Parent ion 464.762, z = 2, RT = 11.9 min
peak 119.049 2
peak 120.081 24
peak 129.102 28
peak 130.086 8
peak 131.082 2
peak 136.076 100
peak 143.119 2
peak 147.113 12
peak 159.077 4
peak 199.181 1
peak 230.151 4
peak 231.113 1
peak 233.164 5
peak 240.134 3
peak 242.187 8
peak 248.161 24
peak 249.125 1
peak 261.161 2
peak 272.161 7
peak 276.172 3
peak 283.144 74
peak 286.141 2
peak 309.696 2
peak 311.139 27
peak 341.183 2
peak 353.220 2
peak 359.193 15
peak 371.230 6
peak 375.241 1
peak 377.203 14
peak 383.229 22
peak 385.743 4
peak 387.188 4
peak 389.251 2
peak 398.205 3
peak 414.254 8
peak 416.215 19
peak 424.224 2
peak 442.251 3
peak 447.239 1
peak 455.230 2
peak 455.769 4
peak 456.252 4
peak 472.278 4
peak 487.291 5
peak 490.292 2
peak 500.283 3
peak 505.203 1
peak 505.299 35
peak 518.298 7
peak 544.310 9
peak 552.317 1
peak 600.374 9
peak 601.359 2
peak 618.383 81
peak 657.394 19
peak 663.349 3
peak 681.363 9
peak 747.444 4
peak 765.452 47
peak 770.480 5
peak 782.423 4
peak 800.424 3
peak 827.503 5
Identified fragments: imm. F = 120.081, y1-H2O = 129.102, y1-NH3 = 130.086, imm. Y = 136.076, y1 = 147.113, y2-H2O = 230.151, int FI-CO = 233.164, int IK = 242.187, y2 = 248.161, int FI = 261.161, a2 = 283.144, y5++ = 309.696, b2 = 311.139, b5++ = 341.183, int IKE-H2O = 353.220, y3-H2O = 359.193, int IKE = 371.230, y3 = 377.203, y6++ = 383.229, b3 = 424.224, prec-NH3++ = 456.252, int IKET = 472.278, y4-H2O = 487.291, y4 = 505.299, int FIKE = 518.298, b4 = 552.317, y5-H2O = 600.374, y5-NH3 = 601.359, y5 = 618.383, b5-H2O = 663.349, b5 = 681.363, y6-H2O = 747.444, y6 = 765.452
Proposed peptide: YFIKETK
Estimated probability: 99%
Other possibilities: -
Mods: none | Elemental formula: C45H69N9O12 | Cleavages seen: 6 of 6 | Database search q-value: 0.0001 | Neutral mass: 927.509 Da

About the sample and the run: The study's record names Nitratidesulfovibrio vulgaris str. Hildenborough and Methanococcus maripaludis S2. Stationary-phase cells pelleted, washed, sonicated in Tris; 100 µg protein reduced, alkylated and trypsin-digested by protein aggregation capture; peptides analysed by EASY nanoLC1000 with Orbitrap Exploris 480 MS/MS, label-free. Recorded for this sample: treatment: monoculture; material: whole cells; medium: CCMA medium, anaerobic, 37 °C; time: stationary phase. The proteins underwent trypsin digestion. Instrument = Orbitrap Exploris 480; fragmentation = HCD.